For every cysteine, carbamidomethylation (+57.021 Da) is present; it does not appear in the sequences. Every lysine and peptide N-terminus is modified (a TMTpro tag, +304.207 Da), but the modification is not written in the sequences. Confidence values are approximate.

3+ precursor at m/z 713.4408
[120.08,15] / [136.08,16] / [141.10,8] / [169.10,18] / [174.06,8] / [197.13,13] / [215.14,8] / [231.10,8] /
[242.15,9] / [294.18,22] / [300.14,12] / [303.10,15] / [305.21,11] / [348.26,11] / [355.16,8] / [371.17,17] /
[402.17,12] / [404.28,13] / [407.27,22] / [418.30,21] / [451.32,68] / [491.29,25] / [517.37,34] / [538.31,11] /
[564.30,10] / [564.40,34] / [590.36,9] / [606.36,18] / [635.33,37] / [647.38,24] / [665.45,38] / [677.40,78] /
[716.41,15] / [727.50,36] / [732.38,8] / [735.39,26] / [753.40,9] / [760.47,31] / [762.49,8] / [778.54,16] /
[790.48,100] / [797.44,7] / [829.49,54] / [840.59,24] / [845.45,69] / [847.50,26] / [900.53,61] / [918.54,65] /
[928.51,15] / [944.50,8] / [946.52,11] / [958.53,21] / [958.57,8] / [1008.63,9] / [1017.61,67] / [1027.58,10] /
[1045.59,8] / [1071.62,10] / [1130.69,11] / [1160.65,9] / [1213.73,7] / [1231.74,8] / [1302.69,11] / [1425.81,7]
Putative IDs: {"VWGISAVITELTLK": 0.99}
Molecular formula: C88[13C]14H170N18[15N]4O26 | Calculated monoisotopic mass: 2137.3008 Da | Precursor error: -0.1 ppm | Matched intensity: 39% | Cleavages seen: 13 of 13 | Residues the ladder does not order: none
Assigned peaks: 305.21 cleaved tag, 404.28 b1, 451.32 y1, 564.40 y2, 590.36 b2, 647.38 b3, 665.45 y3, 760.47 b4, 778.54 y4, 829.49 b5-H2O, 847.50 b5, 900.53 b6-H2O, 918.54 b6, 1008.63 y6, 1017.61 b7, 1130.69 b8, 1213.73 b9-H2O, 1231.74 b9

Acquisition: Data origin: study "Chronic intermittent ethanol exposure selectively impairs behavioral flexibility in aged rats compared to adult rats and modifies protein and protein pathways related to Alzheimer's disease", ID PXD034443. Biological source: Rattus norvegicus. Digest: trypsin. The spectra were recorded on Q Exactive HF.